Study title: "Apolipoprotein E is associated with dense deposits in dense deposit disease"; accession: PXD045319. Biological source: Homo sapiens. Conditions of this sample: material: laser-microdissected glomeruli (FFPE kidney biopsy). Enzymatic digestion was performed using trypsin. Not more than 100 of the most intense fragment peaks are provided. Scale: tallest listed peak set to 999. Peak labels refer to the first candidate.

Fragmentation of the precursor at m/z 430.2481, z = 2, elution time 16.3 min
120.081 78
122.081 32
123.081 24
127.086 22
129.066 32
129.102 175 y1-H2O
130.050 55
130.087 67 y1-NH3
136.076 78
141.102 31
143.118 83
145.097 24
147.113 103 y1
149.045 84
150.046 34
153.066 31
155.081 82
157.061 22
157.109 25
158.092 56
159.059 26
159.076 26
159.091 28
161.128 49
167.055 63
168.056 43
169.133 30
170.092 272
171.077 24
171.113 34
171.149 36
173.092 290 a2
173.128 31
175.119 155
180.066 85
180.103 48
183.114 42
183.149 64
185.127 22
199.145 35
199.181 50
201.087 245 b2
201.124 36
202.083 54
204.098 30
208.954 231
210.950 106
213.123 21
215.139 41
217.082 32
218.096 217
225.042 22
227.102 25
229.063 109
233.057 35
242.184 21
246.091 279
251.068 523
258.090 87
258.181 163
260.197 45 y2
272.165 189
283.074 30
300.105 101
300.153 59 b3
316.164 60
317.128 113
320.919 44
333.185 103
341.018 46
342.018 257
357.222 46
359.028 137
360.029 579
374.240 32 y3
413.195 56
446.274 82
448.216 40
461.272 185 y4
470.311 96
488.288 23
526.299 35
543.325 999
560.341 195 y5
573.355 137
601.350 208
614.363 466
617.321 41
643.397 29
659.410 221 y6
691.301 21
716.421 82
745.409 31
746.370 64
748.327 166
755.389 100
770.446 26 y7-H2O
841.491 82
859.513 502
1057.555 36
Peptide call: AQ[Deamidated]VVSNLK
Estimated confidence: probable, 90%
Formula: C37H66N10O13 | Precursor mass error: +0.7 ppm | Matched intensity: 15% | Bonds covered: 6 of 7 | Measured neutral mass: 858.482 Da